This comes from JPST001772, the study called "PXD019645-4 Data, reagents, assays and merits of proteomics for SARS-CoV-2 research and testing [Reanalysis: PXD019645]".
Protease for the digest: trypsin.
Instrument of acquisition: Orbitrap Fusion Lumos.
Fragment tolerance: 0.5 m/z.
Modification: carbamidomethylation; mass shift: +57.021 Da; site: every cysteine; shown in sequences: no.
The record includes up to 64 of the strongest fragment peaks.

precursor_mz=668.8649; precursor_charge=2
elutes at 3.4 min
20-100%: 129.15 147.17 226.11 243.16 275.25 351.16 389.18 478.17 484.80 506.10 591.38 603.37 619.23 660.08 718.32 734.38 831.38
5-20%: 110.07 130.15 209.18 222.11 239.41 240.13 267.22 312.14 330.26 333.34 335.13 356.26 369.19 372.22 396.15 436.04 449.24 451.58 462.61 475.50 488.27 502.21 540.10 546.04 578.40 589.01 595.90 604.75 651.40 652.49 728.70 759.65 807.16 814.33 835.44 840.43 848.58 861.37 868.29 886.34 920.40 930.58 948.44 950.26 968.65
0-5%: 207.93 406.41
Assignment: [-17.0265]-QKEHLDTLNKK
Confidence: secure, 99%
Formula: C58H97N17O19; Theoretical neutral mass: 1335.7147 Da; Error: +0.4 ppm; Share of listed intensity explained: 64%; Backbone bonds with an ion: 9 of 10; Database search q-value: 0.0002; Order not shown by the fragments: Q1-K2
Peak annotations: imm H = 110.07, y1-H2O = 129.15, y1 = 147.17, b2-H2O = 222.11, b2 = 240.13, y2 = 275.25, b3-H2O = 351.16, b3 = 369.19, y3-NH3 = 372.22, y3 = 389.18, a4 = 478.17, y8++ = 484.80, b4-H2O = 488.27, y4 = 502.21, b4 = 506.10, b10++ = 595.90, y5 = 603.37, b5 = 619.23, prec-H2O++ = 660.08, y6 = 718.32, b6 = 734.38, y7 = 831.38, b7 = 835.44, a8 = 920.40, b8-H2O = 930.58, b8 = 948.44, y8 = 968.65